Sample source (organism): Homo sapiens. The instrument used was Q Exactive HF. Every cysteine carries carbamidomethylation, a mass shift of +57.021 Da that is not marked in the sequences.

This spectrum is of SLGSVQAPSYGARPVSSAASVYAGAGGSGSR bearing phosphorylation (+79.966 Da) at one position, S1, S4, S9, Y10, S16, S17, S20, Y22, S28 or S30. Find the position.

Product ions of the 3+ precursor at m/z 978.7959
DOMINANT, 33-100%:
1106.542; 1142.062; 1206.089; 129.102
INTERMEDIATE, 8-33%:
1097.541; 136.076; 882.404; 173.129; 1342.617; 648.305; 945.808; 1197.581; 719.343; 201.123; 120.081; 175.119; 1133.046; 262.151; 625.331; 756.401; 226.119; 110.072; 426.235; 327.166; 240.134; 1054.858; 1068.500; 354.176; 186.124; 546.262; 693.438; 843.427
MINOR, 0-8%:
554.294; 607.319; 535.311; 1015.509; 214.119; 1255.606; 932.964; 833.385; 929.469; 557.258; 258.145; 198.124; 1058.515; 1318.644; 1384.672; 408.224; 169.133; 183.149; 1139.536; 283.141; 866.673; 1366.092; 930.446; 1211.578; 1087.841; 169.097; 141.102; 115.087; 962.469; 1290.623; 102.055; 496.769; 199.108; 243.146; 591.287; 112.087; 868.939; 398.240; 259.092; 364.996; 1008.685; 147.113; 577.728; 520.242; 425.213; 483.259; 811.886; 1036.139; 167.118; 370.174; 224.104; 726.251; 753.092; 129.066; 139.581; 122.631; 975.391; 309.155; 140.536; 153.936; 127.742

Site = S4; peptide = SLGS(+79.97)VQAPSYGARPVSSAASVYAGAGGSGSR. Looking at b2 at 201.123 and b3 at 258.145, the match is with S4, not with S1. The ions y24++ at 1106.542, y25++ at 1142.062 and y26++ at 1206.089 fit S4 and not S9. y24++ at 1106.542, y25++ at 1142.062 and y26++ at 1206.089 can be matched with the modification on S4, but not with it on Y10.

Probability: 0.98
Matched peaks: 175.119 is y1; 262.151 is y2; 520.242 is y6; 591.287 is y7; 648.305 is y8; 719.343 is y9; 882.404 is y10; 1068.500 is y12; 1139.536 is y13; 868.939 is y19++; 932.964 is y21++; 1106.542 is y24++; 1142.062 is y25++; 1206.089 is y26++; 201.123 is b2; 258.145 is b3; 1097.541 is y24-H2O++; 1133.046 is y25-H2O++; 1197.581 is y26-NH3++; 1318.644 is y29-H3PO4++; 240.134 is b3-H2O; 327.166 is b4-H3PO4; 426.235 is b5-H3PO4; 554.294 is b6-H3PO4; 625.331 is b7-H3PO4; 173.129 is a2; 129.066 is internal GA; 141.102 is internal AP-CO; 169.097 is internal AP; 112.087 is R-NH3 immonium; 136.076 is Y immonium